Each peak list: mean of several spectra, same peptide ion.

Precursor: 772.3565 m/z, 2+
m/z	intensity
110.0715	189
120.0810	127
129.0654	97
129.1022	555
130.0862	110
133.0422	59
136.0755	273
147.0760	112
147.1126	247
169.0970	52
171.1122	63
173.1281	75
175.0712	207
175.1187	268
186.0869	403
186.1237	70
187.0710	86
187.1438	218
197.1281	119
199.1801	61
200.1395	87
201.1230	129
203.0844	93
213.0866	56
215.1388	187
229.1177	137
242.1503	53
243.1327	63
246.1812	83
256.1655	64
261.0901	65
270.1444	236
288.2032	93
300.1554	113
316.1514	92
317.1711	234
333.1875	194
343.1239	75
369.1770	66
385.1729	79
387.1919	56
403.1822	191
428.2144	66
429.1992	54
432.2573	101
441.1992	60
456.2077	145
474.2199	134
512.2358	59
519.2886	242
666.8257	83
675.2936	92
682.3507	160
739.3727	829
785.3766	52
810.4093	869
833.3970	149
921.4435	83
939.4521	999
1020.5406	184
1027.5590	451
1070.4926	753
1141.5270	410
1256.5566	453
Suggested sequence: SSLDAMEAGYSVGTR
Reliability: confident, 99%
Modified residues: none
Elemental formula: C63H102N18O25S
Calculated mass: 1542.6984 Da
Order taken from the database: G13-T14
Annotated peaks: {"y1": 175.12, "y3": 333.19, "y4": 432.26, "y5": 519.29, "y6": 682.35, "y7": 739.37, "y8": 810.41, "y9": 939.45, "y10": 1070.49, "y11": 1141.53, "y12": 1256.56, "b2": 175.07, "b4": 403.18, "b5": 474.22, "y9-18": 921.44, "b3-18": 270.14, "b4-18": 385.17, "b5-18": 456.21, "a2": 147.08, "int AG": 129.07, "int SL-28": 173.13, "int DA": 187.07, "int SL": 201.12, "int AM": 203.08, "int LD": 229.12, "int ME": 261.09, "int LDA": 300.16, "int SLD": 316.15, "int SLDA": 387.19, "immonium Y": 136.08}

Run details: The sample is from Escherichia coli. Tandem mass spectra were obtained by HCD.